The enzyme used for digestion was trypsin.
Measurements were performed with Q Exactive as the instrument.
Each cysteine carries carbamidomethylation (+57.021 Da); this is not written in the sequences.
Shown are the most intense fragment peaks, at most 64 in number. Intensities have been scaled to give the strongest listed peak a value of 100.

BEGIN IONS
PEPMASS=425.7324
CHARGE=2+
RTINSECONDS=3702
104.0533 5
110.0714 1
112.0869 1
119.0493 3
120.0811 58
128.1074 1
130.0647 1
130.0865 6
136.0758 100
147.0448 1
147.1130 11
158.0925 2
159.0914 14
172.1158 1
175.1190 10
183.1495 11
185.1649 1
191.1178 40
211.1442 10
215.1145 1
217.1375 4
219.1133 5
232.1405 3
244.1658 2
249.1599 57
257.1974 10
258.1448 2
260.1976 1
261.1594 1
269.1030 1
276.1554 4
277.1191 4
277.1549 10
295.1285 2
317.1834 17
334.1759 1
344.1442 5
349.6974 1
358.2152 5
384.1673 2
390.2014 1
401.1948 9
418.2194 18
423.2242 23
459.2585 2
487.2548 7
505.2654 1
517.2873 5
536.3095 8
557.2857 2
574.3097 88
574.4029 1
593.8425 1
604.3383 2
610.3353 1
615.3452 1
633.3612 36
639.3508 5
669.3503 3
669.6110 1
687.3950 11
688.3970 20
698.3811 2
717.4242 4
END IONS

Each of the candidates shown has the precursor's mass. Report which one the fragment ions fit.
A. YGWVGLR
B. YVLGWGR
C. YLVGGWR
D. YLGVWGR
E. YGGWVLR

(D)

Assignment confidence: 99%
Peak assignments: 112.0869 imm. R-NH3 | 136.0758 imm. Y | 158.0925 y1-NH3+ | 159.0914 imm. W | 175.1190 y1+ | 215.1145 y2-NH3+ | 232.1405 y2+ | 249.1599 a2+ | 277.1549 b2+ | 334.1759 b3+ | 401.1948 y3-NH3+ | 418.2194 y3+ | 517.2873 y4+ | 557.2857 y5-NH3+ | 574.3097 y5+ | 687.3950 y6+